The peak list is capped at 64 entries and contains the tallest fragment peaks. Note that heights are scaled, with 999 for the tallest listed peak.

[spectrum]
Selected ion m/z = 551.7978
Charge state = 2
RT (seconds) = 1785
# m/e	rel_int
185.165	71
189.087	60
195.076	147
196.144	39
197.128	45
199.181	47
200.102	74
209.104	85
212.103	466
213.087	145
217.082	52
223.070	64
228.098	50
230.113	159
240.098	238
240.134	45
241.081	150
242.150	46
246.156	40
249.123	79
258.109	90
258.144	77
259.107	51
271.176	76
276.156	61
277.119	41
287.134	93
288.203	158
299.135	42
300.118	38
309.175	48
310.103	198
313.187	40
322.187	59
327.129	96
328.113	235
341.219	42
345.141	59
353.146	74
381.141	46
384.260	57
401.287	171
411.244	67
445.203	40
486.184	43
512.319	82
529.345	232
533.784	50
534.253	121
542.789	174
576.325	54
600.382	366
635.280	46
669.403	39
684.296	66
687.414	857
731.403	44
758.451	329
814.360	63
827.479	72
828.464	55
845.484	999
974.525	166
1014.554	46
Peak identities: {"288.203": "y2+ +LR", "401.287": "y3+ +L", "529.345": "y4+ +Q", "600.382": "y5+ +A", "687.414": "y6+ +S", "758.451": "y7+ +A", "845.484": "y8+ +S", "974.525": "y9+ +E", "258.109": "b2+ +QE", "345.141": "b3+ +S", "271.176": "y2-NH3+", "384.260": "y3-NH3+", "512.319": "y4-NH3+", "669.403": "y6-H2O+", "827.479": "y8-H2O+", "828.464": "y8-NH3+", "240.098": "b2-H2O+", "241.081": "b2-NH3+", "327.129": "b3-H2O+", "328.113": "b3-NH3+", "486.184": "b5-NH3+", "684.296": "b7-H2O+", "230.113": "a2+", "542.789": "precursor-H2O++", "189.087": "int(ES-CO)", "200.102": "int(AQ)", "217.082": "int(ES)", "242.150": "int(QL)", "287.134": "int(SAQ)", "313.187": "int(AQL)"}
Assignment: QESASAQLLR
Confidence in the match: firm
Theoretical neutral mass: 1101.5778 Da; Precursor mass error: +2.9 ppm; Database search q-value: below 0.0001; Protein match: Uncharacterized protein (LMXM_36_5340, E9ATW8); Protein positions: 449-458; Observed mass: 1101.581 Da; Stretches of unproven order: L9-R10

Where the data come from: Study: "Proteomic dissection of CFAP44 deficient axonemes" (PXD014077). The sample was obtained from Leishmania mexicana MHOM/GT/2001/U1103. Experimental condition: strain: MHOM/GT/2001/U1103 Cas9 T7; material: flagellar skeletons (axonemes) of promastigotes; genotype: parental (Cas9 T7); extract: detergent- and salt-insoluble flagellar skeleton fraction. Proteins were proteolysed with trypsin. Fragmentation by HCD; spectra measured on Q Exactive.